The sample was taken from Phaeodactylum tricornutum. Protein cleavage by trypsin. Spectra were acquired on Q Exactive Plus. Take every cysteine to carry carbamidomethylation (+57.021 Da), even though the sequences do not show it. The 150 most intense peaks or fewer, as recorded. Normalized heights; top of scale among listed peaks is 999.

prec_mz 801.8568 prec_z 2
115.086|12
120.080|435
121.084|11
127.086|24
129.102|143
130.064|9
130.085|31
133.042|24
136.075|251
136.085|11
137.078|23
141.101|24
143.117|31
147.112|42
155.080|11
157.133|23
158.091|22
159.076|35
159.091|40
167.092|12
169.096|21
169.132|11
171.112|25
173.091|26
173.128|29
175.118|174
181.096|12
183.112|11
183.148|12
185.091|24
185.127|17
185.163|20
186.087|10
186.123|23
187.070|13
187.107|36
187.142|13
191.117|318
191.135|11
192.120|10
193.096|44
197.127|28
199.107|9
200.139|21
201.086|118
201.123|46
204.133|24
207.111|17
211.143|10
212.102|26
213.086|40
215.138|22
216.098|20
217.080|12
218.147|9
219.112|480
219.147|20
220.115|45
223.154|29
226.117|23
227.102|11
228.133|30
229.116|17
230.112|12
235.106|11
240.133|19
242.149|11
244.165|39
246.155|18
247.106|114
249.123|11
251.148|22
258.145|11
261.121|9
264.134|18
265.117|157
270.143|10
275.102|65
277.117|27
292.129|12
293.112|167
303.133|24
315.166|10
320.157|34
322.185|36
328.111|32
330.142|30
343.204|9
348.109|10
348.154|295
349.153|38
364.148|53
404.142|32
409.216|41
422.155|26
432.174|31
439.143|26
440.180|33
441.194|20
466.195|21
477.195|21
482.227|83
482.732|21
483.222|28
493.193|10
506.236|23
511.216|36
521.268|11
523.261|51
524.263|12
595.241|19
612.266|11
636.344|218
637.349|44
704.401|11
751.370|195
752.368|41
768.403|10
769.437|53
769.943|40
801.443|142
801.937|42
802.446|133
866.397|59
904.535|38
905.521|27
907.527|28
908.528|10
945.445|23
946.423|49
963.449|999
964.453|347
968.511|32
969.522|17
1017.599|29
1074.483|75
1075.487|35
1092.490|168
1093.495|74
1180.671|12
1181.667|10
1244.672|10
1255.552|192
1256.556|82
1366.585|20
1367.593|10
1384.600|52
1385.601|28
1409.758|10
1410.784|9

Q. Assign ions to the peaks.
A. y1 +R (175.12), y2 +F (322.19), y3 +S (409.22), y4 +N (523.26), y5 +L (636.34), y6 +D (751.37), y7 +D (866.40), y8 +P (963.45), y8 2+ (482.23), y9 +E (1092.49), y10 +Y (1255.55), y11 +E (1384.60), b2 +FA (219.11), b3 +E (348.15), b4 +Y (511.22), y1-NH3 (158.09), y4-NH3 (506.24), y8-H2O (945.45), y8-NH3 (946.42), y9-H2O (1074.48), y11-H2O (1366.59), b3-H2O (330.14), a2 (191.12), a3 (320.16), a4 (483.22), int AE-CO (173.09), int PD-CO (185.09), int EP-CO (199.11), int LN-CO (200.14), int AE (201.09), int DL-CO (201.12), int SF-CO (207.11), int PD (213.09), int EP (227.10), int LN (228.13), int DL (229.12), int SF (235.11), int EY-CO (265.12), int EY-H2O (275.10), int EY (293.11), int LNS (315.17), int PDD (328.11), int AEY (364.15), int EYE-H2O (404.14), int EYE (422.16), int PDDL (441.19), int AEYE (493.19), imm. F (120.08), imm. Y (136.08), imm. F M+1 (121.08), imm. Y M+1 (137.08), a2 M+1 (192.12), b2 M+1 (220.12), b3 M+1 (349.15), y8 2+ M+1 (482.73), y4 M+1 (524.26), y5 M+1 (637.35), y6 M+1 (752.37), y8 M+1 (964.45), y9-H2O M+1 (1075.49), y9 M+1 (1093.50), y10 M+1 (1256.56), y11-H2O M+1 (1367.59), y11 M+1 (1385.60)

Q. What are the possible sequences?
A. {"FAEYEPDDLNSFR": "99%"}

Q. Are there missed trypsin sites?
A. None present.

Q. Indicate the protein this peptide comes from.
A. Protein transport protein SEC23 (Sec23, B7FP49), residues 555 to 567.